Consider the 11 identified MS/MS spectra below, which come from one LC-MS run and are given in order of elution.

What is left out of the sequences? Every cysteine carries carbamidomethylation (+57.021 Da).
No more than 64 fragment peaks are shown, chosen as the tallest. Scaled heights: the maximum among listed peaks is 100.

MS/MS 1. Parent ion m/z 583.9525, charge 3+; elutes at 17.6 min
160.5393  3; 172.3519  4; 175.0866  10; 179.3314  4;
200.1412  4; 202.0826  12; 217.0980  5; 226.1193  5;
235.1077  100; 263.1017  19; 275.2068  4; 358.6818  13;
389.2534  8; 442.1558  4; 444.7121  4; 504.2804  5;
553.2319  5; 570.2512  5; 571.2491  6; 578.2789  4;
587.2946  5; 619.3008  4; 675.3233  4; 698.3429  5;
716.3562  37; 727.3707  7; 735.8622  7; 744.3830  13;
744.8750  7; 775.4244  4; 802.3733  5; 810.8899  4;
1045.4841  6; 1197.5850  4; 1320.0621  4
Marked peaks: {"202.0826": "int. SN", "235.1077": "a2+", "263.1017": "b2+", "275.2068": "y2+", "358.6818": "y6++", "389.2534": "y3+", "442.1558": "int. PDDN", "504.2804": "y4+", "570.2512": "int. PDDNK", "578.2789": "p-NH3+++", "587.2946": "y10++", "619.3008": "y5+", "698.3429": "y6-H2O+", "716.3562": "y6+", "735.8622": "y13-NH3++", "744.3830": "y13++", "802.3733": "b14++", "1045.4841": "y9+"}
Candidate peptides:
1. DFSNLKNNTPDDNKK (confidence 99%)

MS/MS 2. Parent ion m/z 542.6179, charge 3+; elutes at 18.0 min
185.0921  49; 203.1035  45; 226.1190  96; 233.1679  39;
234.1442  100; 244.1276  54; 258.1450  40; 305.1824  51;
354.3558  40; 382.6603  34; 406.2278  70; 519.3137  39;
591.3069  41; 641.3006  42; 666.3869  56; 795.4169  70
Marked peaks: {"185.0921": "int. TT-H2O", "203.1035": "int. TT", "226.1190": "b2-H2O+", "234.1442": "y2+", "244.1276": "b2+", "258.1450": "int. EK", "305.1824": "y3+", "406.2278": "y4+", "519.3137": "y5+", "666.3869": "y6+", "795.4169": "y7+"}
Candidate peptides:
1. DKTTEKQEFITASK (confidence 99%)

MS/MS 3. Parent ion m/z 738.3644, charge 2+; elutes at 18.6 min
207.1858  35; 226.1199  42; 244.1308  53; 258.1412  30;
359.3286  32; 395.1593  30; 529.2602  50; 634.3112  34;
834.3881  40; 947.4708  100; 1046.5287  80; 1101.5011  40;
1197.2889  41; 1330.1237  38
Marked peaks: {"244.1308": "int. DK", "258.1412": "y2-H2O+", "529.2602": "b5+", "834.3881": "y7+", "947.4708": "y8+", "1046.5287": "y9+", "1101.5011": "b10+"}
Candidate peptides:
1. ADDKVLSNEEVEK (confidence 90%)

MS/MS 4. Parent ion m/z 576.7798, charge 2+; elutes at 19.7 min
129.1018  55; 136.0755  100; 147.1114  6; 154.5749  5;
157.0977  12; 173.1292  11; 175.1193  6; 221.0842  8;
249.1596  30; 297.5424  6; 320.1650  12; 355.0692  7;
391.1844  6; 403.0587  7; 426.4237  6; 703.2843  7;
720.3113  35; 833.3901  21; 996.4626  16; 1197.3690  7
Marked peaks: {"129.1018": "a2+", "136.0755": "Imm-Y", "147.1114": "y1+", "157.0977": "b2+", "320.1650": "b3+", "391.1844": "y3+", "703.2843": "y6-NH3+", "720.3113": "y6+", "833.3901": "y7+", "996.4626": "y8+"}
Candidate peptides:
1. GVYINTNDEK (confidence 99%)

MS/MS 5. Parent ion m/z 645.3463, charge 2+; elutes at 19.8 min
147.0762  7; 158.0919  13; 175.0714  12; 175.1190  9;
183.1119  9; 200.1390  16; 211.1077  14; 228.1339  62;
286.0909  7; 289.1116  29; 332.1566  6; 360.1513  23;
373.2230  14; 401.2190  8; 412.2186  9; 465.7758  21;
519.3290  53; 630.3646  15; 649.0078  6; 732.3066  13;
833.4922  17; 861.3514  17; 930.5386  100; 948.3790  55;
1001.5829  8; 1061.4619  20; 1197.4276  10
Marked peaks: {"147.0762": "a2+", "175.0714": "b2+", "289.1116": "b3+", "332.1566": "a4+", "360.1513": "b4+", "373.2230": "int. PFK", "412.2186": "int. PSVQ", "465.7758": "y8++", "519.3290": "y4+", "630.3646": "y5-NH3+", "833.4922": "y7+", "930.5386": "y8+", "1001.5829": "y9+"}
Candidate peptides:
1. SSNAPSVQPFKK (confidence 90%)
Probable co-eluting peptide: INISEGNCPER/2 at m/z 644.80, with y1+ 175.1190, b2+ 228.1339, y6+ 732.3066, y7+ 861.3514, y8+ 948.3790, y9+ 1061.4619

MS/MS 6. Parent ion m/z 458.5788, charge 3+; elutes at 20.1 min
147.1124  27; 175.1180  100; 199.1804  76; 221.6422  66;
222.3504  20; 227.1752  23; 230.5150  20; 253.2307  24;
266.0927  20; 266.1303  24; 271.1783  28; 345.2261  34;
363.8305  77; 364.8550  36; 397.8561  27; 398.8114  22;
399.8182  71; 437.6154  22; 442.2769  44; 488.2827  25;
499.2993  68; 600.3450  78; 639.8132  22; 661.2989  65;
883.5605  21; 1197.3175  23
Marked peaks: {"175.1180": "y1+", "221.6422": "y4++", "345.2261": "y3+", "442.2769": "y4+", "499.2993": "y5+", "600.3450": "y6+", "661.2989": "b7+"}
Candidate peptides:
1. GEMKGSAITGPVAR (confidence 90%)

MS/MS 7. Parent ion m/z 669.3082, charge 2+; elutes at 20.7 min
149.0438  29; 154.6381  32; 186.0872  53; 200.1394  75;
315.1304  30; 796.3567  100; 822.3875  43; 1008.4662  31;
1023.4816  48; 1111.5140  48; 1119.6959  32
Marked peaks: {"186.0872": "b2+", "315.1304": "b3+", "796.3567": "y7+", "1023.4816": "y9+"}
Candidate peptides:
1. NAENIGNSESFR (confidence 90%)

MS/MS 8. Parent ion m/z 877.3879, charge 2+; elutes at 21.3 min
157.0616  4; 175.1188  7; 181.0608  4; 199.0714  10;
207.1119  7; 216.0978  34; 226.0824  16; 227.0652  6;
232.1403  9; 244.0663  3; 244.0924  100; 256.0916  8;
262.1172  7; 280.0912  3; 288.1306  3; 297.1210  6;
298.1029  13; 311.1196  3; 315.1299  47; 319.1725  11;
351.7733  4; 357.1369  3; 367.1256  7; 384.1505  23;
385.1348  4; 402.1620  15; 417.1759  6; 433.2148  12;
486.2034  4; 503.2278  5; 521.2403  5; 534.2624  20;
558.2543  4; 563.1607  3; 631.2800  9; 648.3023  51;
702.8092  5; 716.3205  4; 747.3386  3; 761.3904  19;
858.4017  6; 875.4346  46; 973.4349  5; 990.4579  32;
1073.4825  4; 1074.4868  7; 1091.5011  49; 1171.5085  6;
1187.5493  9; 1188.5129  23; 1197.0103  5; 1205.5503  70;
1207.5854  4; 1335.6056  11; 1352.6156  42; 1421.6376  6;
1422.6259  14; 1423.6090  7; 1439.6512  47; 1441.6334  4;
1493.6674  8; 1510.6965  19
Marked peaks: {"175.1188": "y1+", "216.0978": "a2+", "226.0824": "b2-H2O+", "227.0652": "b2-NH3+", "232.1403": "y2+", "244.0924": "b2+", "262.1172": "int. FN", "297.1210": "b3-H2O+", "298.1029": "b3-NH3+", "315.1299": "b3+", "319.1725": "y3+", "384.1505": "b4-H2O+", "385.1348": "b4-NH3+", "402.1620": "b4+", "417.1759": "int. NTNS", "433.2148": "y4+", "534.2624": "y5+", "631.2800": "y6-NH3+", "648.3023": "y6+", "747.3386": "y14-NH3++", "761.3904": "y7+", "858.4017": "y8-NH3+", "875.4346": "y8+", "973.4349": "y9-NH3+", "990.4579": "y9+", "1074.4868": "y10-NH3+", "1091.5011": "y10+", "1187.5493": "y11-H2O+", "1188.5129": "y11-NH3+", "1205.5503": "y11+", "1352.6156": "y12+", "1421.6376": "y13-H2O+", "1422.6259": "y13-NH3+", "1439.6512": "y13+", "1493.6674": "y14-NH3+", "1510.6965": "y14+"}
Candidate peptides:
1. NEASFNTDNINTNSGR (confidence 99%)

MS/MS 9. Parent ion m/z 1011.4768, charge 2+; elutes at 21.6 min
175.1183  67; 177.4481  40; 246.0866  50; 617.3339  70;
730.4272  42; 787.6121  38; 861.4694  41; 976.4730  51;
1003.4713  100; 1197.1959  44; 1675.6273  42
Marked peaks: {"175.1183": "y1+", "246.0866": "b2+", "617.3339": "y5+", "730.4272": "y6+", "861.4694": "y7+", "976.4730": "y8+"}
Candidate peptides:
1. MNTQTNNNKDMLSNQIR (confidence 90%)

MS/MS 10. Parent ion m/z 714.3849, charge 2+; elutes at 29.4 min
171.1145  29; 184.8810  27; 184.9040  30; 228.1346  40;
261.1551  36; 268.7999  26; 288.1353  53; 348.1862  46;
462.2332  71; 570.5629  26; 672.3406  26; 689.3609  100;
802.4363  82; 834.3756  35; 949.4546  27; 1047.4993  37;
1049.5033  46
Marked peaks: {"171.1145": "b2+", "228.1346": "int. IN", "261.1551": "y2+", "348.1862": "y3+", "462.2332": "y4+", "672.3406": "y6-NH3+", "689.3609": "y6+", "802.4363": "y7+"}
Candidate peptides:
1. GINNNILNINSNK (confidence 99%)

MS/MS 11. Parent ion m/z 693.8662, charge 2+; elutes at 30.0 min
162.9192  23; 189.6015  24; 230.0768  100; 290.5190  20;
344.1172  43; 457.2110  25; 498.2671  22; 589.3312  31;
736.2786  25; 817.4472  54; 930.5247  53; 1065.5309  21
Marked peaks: {"230.0768": "b2+", "344.1172": "b3+", "457.2110": "b4+", "589.3312": "y5+", "817.4472": "y7+", "930.5247": "y8+"}
Candidate peptides:
1. NDNIIIDTNNLK (confidence 90%)

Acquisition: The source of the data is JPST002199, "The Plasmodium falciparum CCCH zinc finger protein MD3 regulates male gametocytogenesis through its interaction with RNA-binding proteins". Conditions of this sample: organism: Plasmodium falciparum. Protein digestion was performed with trypsin. Ions fragmented via HCD.